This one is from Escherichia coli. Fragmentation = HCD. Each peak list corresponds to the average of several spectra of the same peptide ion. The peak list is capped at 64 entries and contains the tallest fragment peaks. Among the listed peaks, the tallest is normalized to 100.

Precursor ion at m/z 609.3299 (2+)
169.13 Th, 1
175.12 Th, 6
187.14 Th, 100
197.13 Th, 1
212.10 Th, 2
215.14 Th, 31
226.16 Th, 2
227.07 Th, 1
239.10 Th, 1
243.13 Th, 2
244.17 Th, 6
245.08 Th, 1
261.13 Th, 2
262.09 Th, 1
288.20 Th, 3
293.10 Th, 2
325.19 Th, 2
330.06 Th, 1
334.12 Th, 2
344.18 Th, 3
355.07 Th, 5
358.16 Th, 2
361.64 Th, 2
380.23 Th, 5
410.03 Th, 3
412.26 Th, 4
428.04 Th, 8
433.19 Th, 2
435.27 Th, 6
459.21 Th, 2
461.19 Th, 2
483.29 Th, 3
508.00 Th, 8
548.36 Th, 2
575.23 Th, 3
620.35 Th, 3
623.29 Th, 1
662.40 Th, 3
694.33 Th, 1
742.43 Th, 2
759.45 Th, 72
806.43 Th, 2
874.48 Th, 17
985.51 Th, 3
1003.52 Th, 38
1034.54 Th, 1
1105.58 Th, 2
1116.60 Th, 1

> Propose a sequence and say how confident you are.
1. TLEDPNLFIR [confident]

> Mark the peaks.
175.12 is y1 | 288.20 is y2 | 435.27 is y3 | 548.36 is y4 | 662.40 is y5 | 759.45 is y6 | 380.23 is y6 2+ | 874.48 is y7 | 1003.52 is y8 | 1116.60 is y9 | 215.14 is b2 | 344.18 is b3 | 459.21 is b4 | 742.43 is y6-NH3 | 985.51 is y8-H2O | 197.13 is b2-H2O | 187.14 is a2 | 212.10 is int(PN) | 227.07 is int(ED-H2O) | 243.13 is int(LE) | 245.08 is int(ED) | 325.19 is int(PNL) | 358.16 is int(LED)

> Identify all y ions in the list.
y1, y2, y3, y4, y5, y6, y7, y8 and y9.

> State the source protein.
Chaperone protein HtpG (htpG, P0A6Z3), residues 607 to 616.